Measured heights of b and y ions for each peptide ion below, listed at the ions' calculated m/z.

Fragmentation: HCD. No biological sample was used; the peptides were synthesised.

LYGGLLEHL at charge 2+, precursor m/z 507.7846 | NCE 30
132.1019, 2 "y1" / 269.1608, 30 "y2" / 277.1547, 16 "b2" / 334.1761, 2 "b3" / 391.1976, 2 "b4" / 398.2034, 10 "y3" / 451.2425, 4 "y8^2+" / 511.2875, 9 "y4" /
624.3715, 3 "y5" / 681.3930, 9 "y6" / 738.4145, 100 "y7" / 883.4672, 2 "b8" / 901.4778, 31 "y8"

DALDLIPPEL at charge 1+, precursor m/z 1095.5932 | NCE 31
187.0713, 2 "b2" / 300.1554, 3 "b3" / 358.1973, 13 "y3" / 415.1823, 16 "b4" / 455.2500, 100 "y4" / 528.2664, 11 "b5" / 641.3505, 1 "b6"

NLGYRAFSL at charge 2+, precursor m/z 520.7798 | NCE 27
132.1019, 7 "y1" / 219.1339, 11 "y2" / 228.1343, 18 "b2" / 285.1557, 2 "b3" / 463.7584, 2 "y8^2+" / 593.3406, 4 "y5" / 604.3202, 1 "b5" / 675.3573, 2 "b6" /
756.4039, 9 "y6" / 813.4254, 100 "y7" / 822.4257, 9 "b7" / 909.4577, 6 "b8" / 926.5094, 3 "y8"

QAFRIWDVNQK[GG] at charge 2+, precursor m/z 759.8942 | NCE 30
200.1030, 5 "b2" / 261.1557, 100 "y1" / 389.2143, 29 "y2" / 503.2572, 44 "y3" / 565.7907, 6 "b9^2+" / 602.3256, 15 "y4" / 616.3566, 19 "b5" / 629.8200, 8 "b10^2+" /
660.3464, 6 "y9^2+" / 717.3526, 10 "y5" / 802.4359, 49 "b6" / 903.4319, 9 "y6" / 917.4628, 100 "b7" / 1016.5312, 76 "b8" / 1130.5741, 70 "b9" / 1258.6327, 52 "b10"

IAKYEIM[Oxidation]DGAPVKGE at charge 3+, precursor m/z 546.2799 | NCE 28
148.0604, 1 "y1" / 185.1284, 14 "b2" / 205.0819, 3 "y2" / 265.1526, 46 "y5^2+" / 300.6712, 3 "y6^2+" / 313.2234, 2 "b3" / 333.1768, 31 "y3" / 359.7103, 2 "b6^2+" /
432.2453, 6 "y4" / 433.2280, 6 "b7^2+" / 460.2131, 6 "y9^2+" / 476.2867, 2 "b4" / 490.7415, 9 "b8^2+" / 516.7551, 2 "y10^2+" / 519.2523, 13 "b9^2+" / 529.2980, 100 "y5" /
554.7708, 2 "b10^2+" / 600.3351, 10 "y6" / 605.3293, 10 "b5" / 657.3566, 13 "y7" / 718.4134, 13 "b6" / 726.8556, 14 "y13^2+" / 762.3741, 21 "y14^2+" / 772.3835, 23 "y8" /
865.4488, 3 "b7" / 919.4189, 3 "y9" / 1037.4972, 4 "b9" / 1108.5343, 4 "b10" / 1324.6089, 1 "y12"

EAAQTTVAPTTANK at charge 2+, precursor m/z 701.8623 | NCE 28
147.1128, 3 "y1" / 201.0870, 1 "b2" / 261.1557, 7 "y2" / 332.1928, 6 "y3" / 400.1827, 1 "b4" / 433.2405, 6 "y4" / 501.2303, 9 "b5" / 534.2882, 3 "y5" /
602.2780, 8 "b6" / 631.3409, 68 "y6" / 701.3464, 34 "b7" / 702.3781, 100 "y7" / 772.3835, 2 "b8" / 801.4465, 43 "y8" / 902.4942, 66 "y9"

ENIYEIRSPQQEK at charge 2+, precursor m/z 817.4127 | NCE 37
147.1128, 15 "y1" / 244.0928, 100 "b2" / 276.1554, 7 "y2" / 357.1768, 19 "b3" / 404.2140, 4 "y3" / 629.3253, 14 "y5" / 639.3279, 6 "y10^2+" / 695.8699, 5 "y11^2+" /
716.3574, 8 "y6" / 872.4584, 22 "y7" / 918.4680, 6 "b7" / 985.5425, 31 "y8" / 1005.5000, 6 "b8" / 1114.5851, 28 "y9" / 1230.6113, 15 "b10" / 1277.6484, 51 "y10" /
1358.6699, 6 "b11" / 1390.7325, 11 "y11" / 1487.7125, 4 "b12"

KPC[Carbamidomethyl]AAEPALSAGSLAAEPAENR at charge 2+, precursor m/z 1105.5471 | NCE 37
175.1190, 19 "y1" / 226.1550, 21 "b2" / 289.1619, 34 "y2" / 386.1856, 8 "b3" / 418.2045, 4 "y3" / 457.2228, 13 "b4" / 528.2599, 12 "b5" / 586.2944, 91 "y5" /
657.3025, 40 "b6" / 715.3369, 8 "y6" / 786.3741, 13 "y7" / 857.4112, 14 "y8" / 938.4764, 4 "b9" / 970.4952, 6 "y9" / 1057.5272, 9 "y10" / 1114.5487, 18 "y11" /
1185.5858, 14 "y12" / 1272.6179, 34 "y13" / 1385.7019, 13 "y14" / 1456.7390, 7 "y15" / 1553.7919, 100 "y16" / 1682.8344, 13 "y17" / 1753.8715, 7 "y18" / 1824.9087, 6 "y19"

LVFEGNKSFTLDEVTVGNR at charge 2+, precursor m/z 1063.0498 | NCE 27
213.1598, 25 "b2" / 346.1833, 38 "y3" / 360.2282, 12 "b3" / 445.2518, 25 "y4" / 546.2994, 38 "y5" / 645.3679, 12 "y6" / 774.4105, 50 "y7" / 788.4301, 12 "b7" /
818.9181, 25 "y15^2+" / 875.4622, 25 "b8" / 883.4394, 12 "y16^2+" / 889.4374, 25 "y8" / 956.9736, 75 "y17^2+" / 1002.5214, 12 "y9" / 1006.5078, 12 "y18^2+" / 1103.5691, 38 "y10" /
1250.6376, 50 "y11" / 1337.6696, 100 "y12" / 1351.6892, 25 "b12" / 1465.7645, 25 "y13" / 1579.8075, 12 "y14" / 1636.8290, 12 "y15"

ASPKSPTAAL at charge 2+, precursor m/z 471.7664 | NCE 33
132.1019, 100 "y1" / 159.0764, 41 "b2" / 203.1390, 62 "y2" / 274.1761, 3 "y3" / 335.1819, 3 "b7^2+" / 370.7005, 3 "b8^2+" / 375.2238, 1 "y4" / 384.2242, 10 "b4" /
392.7318, 29 "y8^2+" / 471.2562, 14 "b5" / 472.2766, 20 "y5" / 559.3086, 10 "y6" / 568.3090, 1 "b6" / 669.3566, 23 "b7" / 687.4036, 8 "y7" / 740.3937, 49 "b8" /
784.4564, 43 "y8" / 811.4308, 16 "b9"